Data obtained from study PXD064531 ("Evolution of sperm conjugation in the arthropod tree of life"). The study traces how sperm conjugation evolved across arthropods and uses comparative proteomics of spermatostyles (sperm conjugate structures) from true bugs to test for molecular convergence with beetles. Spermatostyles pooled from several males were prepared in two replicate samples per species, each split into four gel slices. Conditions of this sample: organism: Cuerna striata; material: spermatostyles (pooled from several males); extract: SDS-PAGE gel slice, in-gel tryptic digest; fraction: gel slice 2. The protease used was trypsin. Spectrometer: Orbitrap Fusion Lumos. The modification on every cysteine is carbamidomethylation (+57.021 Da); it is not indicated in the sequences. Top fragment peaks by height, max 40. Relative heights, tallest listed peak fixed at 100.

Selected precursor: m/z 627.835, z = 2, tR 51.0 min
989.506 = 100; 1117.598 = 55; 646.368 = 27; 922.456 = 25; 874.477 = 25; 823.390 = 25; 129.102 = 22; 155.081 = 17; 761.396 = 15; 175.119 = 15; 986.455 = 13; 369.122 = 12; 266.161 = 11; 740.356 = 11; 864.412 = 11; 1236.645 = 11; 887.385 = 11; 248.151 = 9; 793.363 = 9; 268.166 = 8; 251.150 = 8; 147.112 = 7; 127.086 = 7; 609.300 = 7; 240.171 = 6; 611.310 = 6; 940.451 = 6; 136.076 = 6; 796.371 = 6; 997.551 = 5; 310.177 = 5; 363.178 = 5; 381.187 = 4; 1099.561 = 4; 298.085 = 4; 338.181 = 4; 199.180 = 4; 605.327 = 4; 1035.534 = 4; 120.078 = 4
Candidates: {"HKDIDCVVIR": "99%"}
Formula: C53H91N17O16S; Theoretical neutral mass: 1253.6550 Da; Share of listed intensity explained: 51%; Bond coverage: 6 of 9; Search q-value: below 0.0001; Protein match: Isocitrate dehydrogenase [NAD] subunit, mitochondrial (g.29266, A0A1B6FXP9); Residues the ladder does not order: C6-I9
Fragment matches:
  175.119 y1+
  248.151 b2-H2O+
  266.161 b2+
  363.178 b3-H2O+
  381.187 b3+
  609.300 b5+
  646.368 y5+
  761.396 y6+
  874.477 y7+
  989.506 y8+
  1117.598 y9+
Likely interfering peptide: GPIVM(+15.99)ETATYR [z=2] - b2+ 155.081, b3+ 268.166, y2+ 338.181, y5+ 611.310, y6+ 740.356, y7+ 887.385, y8+ 986.455